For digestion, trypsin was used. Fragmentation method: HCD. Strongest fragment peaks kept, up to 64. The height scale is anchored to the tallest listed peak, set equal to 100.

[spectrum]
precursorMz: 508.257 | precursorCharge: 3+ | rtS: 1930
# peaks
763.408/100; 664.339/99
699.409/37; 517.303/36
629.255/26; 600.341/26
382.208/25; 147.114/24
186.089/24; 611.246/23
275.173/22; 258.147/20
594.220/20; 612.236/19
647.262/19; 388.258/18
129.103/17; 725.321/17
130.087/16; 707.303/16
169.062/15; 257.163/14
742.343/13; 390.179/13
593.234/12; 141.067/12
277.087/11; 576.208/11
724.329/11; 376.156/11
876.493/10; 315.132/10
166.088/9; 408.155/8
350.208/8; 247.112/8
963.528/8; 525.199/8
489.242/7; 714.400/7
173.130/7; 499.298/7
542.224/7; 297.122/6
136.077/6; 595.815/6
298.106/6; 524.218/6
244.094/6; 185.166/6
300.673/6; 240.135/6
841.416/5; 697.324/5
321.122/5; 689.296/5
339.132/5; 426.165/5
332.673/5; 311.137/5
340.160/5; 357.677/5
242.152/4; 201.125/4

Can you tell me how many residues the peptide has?
14 residues in total.

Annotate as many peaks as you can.
147.114: y1; 275.173: y2; 388.258: y3; 517.303: y4; 664.339: y5; 332.673: y5²⁺; 763.408: y6; 382.208: y6²⁺; 876.493: y7; 963.528: y8; 186.089: b2; 315.132: b3; 129.103: y1-H2O; 130.087: y1-NH3; 257.163: y2-H2O; 258.147: y2-NH3; 600.341: y5-CH4SO; 300.673: y5-CH4SO²⁺; 699.409: y6-CH4SO; 350.208: y6-CH4SO²⁺; 595.815: y11-H2O²⁺; 169.062: b2-NH3; 297.122: b3-H2O; 298.106: b3-NH3; 542.224: b6-H2O; 629.255: b7-H2O; 742.343: b8-H2O; 841.416: b9-H2O; 173.130: internal SI-CO; 201.125: internal SI; 242.152: internal IQ; 244.094: internal NE; 247.112: internal VM[+15.9949]; 277.087: internal M[+15.9949]E; 376.156: internal VM[+15.9949]E; 489.242: internal IVM[+15.9949]E

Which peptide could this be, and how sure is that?
ANEGTSSIVM[+15.9949]EIQK
Reliability: confident